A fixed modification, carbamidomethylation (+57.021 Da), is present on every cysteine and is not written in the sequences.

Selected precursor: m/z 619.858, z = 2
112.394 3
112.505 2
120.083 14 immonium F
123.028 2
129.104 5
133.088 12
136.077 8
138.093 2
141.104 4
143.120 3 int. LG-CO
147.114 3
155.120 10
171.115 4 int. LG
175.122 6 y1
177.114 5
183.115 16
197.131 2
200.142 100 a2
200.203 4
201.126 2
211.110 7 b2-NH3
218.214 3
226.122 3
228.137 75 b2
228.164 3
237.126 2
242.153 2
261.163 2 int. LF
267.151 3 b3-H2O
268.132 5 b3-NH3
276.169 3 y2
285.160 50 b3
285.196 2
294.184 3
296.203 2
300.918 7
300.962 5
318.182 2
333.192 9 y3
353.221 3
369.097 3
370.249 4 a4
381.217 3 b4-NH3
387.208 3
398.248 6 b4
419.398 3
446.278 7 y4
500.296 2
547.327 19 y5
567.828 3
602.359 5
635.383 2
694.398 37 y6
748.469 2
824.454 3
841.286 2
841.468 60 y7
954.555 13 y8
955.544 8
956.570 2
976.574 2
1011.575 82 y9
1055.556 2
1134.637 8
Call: NLGLFFTLGTR
Confidence: 99%
Formula: C58H91N15O15
Monoisotopic mass: 1237.6819 Da
Protein match: Cation:proton antiporter (RAK27_03795, A0AAW9JQL1)
Protein's organism: Carnobacterium maltaromaticum
Order not fixed by the main ion series: N1-L2

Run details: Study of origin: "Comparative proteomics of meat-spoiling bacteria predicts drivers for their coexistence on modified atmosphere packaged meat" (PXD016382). The proteins had been digested by trypsin. Fragmentation by HCD; spectra measured on Q Exactive HF-X.